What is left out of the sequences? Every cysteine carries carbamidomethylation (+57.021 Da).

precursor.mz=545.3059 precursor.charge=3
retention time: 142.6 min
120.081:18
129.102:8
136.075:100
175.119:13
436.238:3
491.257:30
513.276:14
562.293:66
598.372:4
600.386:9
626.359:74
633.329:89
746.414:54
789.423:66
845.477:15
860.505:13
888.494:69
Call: RLENLYVLAASQTR
Est. probability: 0.99
Modifications: none; Chemical formula: C71H120N22O22; Mass error: +0.7 ppm; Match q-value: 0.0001; Protein match: Septum site-determining protein MinD (minD, Q88M42); Order not fixed by the main ion series: R1-N4, S11-T13
What each peak is: 136.075: immonium Y | 175.119: y1 | 436.238: b7-NH3(2+) | 491.257: y4 | 513.276: b4 | 562.293: y5 | 626.359: b5 | 633.329: y6 | 746.414: y7 | 789.423: b6 | 845.477: y8 | 888.494: b7

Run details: Biological source: Pseudomonas putida KT2440. Sample conditions: strain: PaW85 (KT2440 isogenic); material: whole cells; genotype: wild type; medium: M9 glucose + casamino acids; time: mid-log phase. The digesting enzyme was trypsin. Run on LTQ Orbitrap XL.